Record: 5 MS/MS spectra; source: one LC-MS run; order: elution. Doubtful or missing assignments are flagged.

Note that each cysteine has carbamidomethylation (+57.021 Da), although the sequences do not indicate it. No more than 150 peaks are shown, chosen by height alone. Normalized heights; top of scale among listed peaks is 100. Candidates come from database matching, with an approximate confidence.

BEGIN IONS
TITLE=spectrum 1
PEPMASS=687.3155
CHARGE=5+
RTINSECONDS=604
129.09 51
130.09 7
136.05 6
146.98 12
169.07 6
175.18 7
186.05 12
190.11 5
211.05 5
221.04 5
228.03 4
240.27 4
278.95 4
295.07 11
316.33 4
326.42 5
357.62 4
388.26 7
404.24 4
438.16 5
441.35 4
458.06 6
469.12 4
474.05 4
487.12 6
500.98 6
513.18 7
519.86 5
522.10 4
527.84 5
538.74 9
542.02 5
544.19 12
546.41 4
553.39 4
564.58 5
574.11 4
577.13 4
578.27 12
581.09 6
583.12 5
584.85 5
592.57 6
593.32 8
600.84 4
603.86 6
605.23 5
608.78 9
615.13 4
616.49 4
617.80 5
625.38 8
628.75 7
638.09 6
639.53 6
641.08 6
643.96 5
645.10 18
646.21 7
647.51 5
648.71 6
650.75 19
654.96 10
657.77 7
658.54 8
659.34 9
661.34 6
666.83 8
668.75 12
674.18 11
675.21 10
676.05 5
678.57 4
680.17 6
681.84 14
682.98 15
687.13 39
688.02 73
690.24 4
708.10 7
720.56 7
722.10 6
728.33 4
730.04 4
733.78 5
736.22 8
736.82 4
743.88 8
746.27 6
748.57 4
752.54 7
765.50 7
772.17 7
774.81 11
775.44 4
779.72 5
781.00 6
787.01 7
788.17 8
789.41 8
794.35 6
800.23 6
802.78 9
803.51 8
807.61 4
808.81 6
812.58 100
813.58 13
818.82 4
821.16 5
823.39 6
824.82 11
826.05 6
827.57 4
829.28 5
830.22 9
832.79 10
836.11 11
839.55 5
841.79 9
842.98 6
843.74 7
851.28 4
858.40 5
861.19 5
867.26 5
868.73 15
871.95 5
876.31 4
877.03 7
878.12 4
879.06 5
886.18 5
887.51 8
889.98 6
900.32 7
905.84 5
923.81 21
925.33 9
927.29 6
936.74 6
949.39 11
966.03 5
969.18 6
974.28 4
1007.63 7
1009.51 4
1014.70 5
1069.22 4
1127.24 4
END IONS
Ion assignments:
  175.18 y1
  775.44 y6
  538.74 y8^2
  645.10 y10^2
  803.51 y20^3
  925.33 y25^3
  186.05 b2
  659.34 b7
  812.58 b10-H2O
  295.07 y4^2 or b6^2
  813.58 b10-H2O 13C
Potential peptides:
#1 GKPPAHAGGGPPSQQQHHSASEPDWDADERER as its M+1 isotope (prob. 95%)
Monoisotopic mass: 3430.5424 Da; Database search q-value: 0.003

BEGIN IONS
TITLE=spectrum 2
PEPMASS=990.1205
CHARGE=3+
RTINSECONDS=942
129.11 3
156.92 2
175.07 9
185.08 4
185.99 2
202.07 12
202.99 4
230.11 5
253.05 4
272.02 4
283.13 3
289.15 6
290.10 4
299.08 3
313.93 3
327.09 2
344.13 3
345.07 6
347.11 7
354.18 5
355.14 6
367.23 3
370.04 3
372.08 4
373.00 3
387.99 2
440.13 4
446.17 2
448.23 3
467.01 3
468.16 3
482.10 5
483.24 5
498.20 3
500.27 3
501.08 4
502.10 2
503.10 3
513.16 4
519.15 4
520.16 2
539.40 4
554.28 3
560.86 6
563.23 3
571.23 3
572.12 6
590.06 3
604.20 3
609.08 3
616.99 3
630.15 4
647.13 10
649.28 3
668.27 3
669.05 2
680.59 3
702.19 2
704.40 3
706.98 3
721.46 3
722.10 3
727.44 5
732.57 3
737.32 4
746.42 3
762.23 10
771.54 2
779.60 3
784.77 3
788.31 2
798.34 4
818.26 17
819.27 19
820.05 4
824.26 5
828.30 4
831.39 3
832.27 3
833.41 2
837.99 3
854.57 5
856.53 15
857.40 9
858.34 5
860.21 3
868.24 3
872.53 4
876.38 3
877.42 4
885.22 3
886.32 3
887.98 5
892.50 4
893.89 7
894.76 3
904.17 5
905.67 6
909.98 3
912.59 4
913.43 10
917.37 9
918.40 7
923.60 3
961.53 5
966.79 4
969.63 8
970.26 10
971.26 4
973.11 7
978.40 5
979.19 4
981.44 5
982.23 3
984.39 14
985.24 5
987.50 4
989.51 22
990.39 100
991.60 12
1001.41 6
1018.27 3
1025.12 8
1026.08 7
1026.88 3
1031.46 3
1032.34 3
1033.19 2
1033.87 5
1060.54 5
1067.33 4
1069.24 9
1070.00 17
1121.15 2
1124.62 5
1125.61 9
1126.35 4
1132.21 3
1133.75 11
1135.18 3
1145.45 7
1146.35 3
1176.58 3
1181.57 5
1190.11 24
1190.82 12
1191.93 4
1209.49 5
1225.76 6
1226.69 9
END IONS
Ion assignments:
  175.07 y1
  290.10 y2
  347.11 y3
  446.17 y4
  503.10 y5
  762.23 y8
  819.27 y9
  918.40 y10
  1032.34 y11
  913.43 y21^2
  970.26 y22^2
  1069.24 y24^2
  1133.75 y25^2
  1190.82 y26^2
  202.07 b2
  289.15 b3
  372.08 b4-H2O
  501.08 b5-NH3
  571.23 b6-H2O
  647.13 y7 or y22^3
  917.37 y30-H2O^3 or y30-NH3^3
  984.39 precursor-H2O^3
  1033.19 y11 13C
Potential peptides:
#1 SNSTQANQAQLLHNGGGGSGGNVGN(+0.98)SGGVGDR (prob. 60%)
#2 SNSTQ(+0.98)ANQAQLLHNGGGGSGGNVGNSGGVGDR (prob. 15%)
#3 SNSTQANQAQLLHN(+0.98)GGGGSGGNVGNSGGVGDR (prob. 15%)
The site of the modification is ambiguous.

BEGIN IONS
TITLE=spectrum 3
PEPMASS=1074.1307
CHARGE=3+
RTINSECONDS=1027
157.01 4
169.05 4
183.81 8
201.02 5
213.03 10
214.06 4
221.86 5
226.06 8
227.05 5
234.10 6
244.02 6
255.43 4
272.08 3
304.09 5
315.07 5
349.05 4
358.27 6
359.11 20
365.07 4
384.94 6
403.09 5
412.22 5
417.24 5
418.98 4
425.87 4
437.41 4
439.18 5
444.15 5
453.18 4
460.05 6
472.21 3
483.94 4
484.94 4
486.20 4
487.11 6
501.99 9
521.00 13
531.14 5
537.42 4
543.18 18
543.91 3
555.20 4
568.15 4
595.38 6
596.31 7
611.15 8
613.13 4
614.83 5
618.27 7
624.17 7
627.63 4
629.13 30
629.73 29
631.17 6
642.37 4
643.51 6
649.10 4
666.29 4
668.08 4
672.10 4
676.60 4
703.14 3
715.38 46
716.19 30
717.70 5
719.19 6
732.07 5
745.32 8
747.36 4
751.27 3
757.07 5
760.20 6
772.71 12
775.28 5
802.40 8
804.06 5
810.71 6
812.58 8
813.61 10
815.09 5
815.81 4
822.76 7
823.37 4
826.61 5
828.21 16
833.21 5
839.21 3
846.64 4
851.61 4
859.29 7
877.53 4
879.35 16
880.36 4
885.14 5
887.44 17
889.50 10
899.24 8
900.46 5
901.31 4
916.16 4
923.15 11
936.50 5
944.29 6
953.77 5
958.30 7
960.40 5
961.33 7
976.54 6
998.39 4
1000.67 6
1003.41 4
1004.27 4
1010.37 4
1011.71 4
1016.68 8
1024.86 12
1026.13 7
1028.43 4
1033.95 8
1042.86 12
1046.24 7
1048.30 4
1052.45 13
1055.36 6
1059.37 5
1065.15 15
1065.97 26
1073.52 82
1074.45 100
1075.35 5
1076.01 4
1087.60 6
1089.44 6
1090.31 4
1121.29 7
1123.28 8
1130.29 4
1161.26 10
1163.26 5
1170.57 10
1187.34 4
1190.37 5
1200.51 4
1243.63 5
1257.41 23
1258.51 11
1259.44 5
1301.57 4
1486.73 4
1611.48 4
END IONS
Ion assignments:
  359.11 y3
  618.27 y6
  715.38 y7
  887.44 y9
  958.30 y10
  1257.41 y13
  629.73 y13^2
  1065.97 y22^2
  760.20 b7
  960.40 b9
  1089.44 b10
  1301.57 b26^2
  157.01 y1-H2O
  1200.51 b12-NH3
  1090.31 b10 13C
  1258.51 y13 13C
Potential peptides:
#1 GSNEDEKEAEAGDETVDSVPDSAGDPASTPSR as its M+1 isotope (prob. 90%)
Monoisotopic mass: 3218.3607 Da; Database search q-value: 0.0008

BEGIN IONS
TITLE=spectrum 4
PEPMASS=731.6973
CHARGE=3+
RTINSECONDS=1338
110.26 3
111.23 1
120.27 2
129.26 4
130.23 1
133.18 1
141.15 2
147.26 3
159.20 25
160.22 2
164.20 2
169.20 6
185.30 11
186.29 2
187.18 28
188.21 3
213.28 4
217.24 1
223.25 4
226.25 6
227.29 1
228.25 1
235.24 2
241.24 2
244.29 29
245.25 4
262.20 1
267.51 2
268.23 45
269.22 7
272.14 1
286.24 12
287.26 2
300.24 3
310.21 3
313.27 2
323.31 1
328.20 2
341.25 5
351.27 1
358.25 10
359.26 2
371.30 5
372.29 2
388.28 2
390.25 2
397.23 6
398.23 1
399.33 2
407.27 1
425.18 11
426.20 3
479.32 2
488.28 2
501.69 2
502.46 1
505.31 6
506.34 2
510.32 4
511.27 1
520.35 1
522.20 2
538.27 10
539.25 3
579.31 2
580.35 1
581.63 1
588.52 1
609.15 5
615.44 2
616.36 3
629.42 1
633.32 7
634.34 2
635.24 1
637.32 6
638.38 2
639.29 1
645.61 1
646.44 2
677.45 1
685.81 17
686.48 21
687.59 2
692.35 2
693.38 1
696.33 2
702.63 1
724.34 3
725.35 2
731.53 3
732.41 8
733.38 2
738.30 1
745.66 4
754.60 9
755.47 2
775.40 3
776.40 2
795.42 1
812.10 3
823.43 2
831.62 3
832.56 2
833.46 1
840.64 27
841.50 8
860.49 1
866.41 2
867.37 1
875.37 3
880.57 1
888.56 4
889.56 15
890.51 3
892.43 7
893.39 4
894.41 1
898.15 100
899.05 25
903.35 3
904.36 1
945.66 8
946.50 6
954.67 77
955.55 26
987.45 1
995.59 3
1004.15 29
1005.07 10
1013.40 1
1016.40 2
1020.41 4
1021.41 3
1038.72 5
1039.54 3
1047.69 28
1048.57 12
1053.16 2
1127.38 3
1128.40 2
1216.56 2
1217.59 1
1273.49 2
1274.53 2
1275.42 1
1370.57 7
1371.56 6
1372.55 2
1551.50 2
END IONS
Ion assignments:
  147.26 y1
  244.29 y2
  358.25 y3
  505.31 y4
  633.32 y5
  685.81 y12^2
  754.60 y13^2
  812.10 y14^2
  840.64 y15^2
  898.15 y16^2
  954.67 y17^2
  1004.15 y18^2
  1047.69 y19^2
  187.18 b2
  286.24 b3
  399.33 b4
  686.48 b7
  823.43 b8
  226.25 y2-H2O
  341.25 y3-NH3
  488.28 y4-NH3
  616.36 y5-NH3
  945.66 y17-H2O^2
  169.20 b2-H2O
  268.23 b3-H2O
  159.20 a2
  371.30 a4
  110.26 imm(H)
  359.26 y3 13C
  506.34 y4 13C
  634.34 y5 13C
  687.59 b7 13C
Potential peptides:
#1 VSVLN(+0.98)GDHPGPVQCVQFNPK (prob. 95%)
Monoisotopic mass: 2192.0684 Da; Error: +0.7 ppm; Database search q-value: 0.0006

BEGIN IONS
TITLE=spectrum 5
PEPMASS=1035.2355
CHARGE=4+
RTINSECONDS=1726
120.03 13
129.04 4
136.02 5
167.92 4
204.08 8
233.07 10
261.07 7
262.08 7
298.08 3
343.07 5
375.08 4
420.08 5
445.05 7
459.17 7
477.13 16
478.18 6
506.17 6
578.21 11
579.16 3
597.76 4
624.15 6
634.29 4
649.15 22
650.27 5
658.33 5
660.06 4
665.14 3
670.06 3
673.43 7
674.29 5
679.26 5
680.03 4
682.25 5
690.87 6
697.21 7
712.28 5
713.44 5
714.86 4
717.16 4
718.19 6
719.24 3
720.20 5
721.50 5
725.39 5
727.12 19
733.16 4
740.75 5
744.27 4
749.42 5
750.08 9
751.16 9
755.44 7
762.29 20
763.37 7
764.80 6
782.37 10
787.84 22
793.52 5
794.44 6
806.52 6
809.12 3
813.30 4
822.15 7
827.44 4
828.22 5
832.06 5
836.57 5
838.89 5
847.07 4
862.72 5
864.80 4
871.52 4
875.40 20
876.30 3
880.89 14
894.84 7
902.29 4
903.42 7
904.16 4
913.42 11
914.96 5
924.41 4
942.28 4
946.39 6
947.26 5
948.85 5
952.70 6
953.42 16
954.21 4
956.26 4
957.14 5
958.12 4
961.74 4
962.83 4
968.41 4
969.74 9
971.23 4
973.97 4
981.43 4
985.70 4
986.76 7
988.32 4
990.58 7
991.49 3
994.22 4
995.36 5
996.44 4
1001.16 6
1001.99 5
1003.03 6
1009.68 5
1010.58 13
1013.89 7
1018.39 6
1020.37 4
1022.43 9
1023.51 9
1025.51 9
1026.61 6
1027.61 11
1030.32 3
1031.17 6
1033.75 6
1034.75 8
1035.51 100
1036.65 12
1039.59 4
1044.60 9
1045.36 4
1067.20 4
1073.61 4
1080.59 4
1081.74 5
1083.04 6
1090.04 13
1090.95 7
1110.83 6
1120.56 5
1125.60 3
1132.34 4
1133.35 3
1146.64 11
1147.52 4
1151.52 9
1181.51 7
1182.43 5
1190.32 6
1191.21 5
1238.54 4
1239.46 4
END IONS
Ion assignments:
  262.08 y2
  420.08 y4
  477.13 y5
  578.21 y6
  649.15 y7
  762.29 y8
  875.40 y9
  1022.43 y10
  1151.52 y11
  1238.54 y12
  445.05 b4
  981.43 b9
  1181.51 b11
  838.89 b16^2
  903.42 b17^2
  1090.04 b20^2
  727.12 b20^3
  1146.64 b21^2
  129.04 y1-H2O
  880.89 b24^3 or y16^2
  953.42 b18^2 or a9
  120.03 imm(F)
  136.02 imm(Y)
  478.18 y5 13C
  579.16 y6 13C
  650.27 y7 13C
  763.37 y8 13C
  876.30 y9 13C
  1182.43 b11 13C
Potential peptides:
#1 NN(+0.98)NTSKPSHTVDAHTAEVNCLSFNPYSEFILATGSADK (prob. 30%)
#2 NNN(+0.98)TSKPSHTVDAHTAEVNCLSFNPYSEFILATGSADK (prob. 30%)
#3 N(+0.98)NNTSKPSHTVDAHTAEVNCLSFNPYSEFILATGSADK (prob. 20%)
The site of the modification is ambiguous.

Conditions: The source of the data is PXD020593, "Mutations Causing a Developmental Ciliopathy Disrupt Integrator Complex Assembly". The study covers Drosophila melanogaster and Homo sapiens. Peptides were generated by digestion with trypsin. Source instrument: Orbitrap Fusion. Fragment tolerance: 0.5 m/z.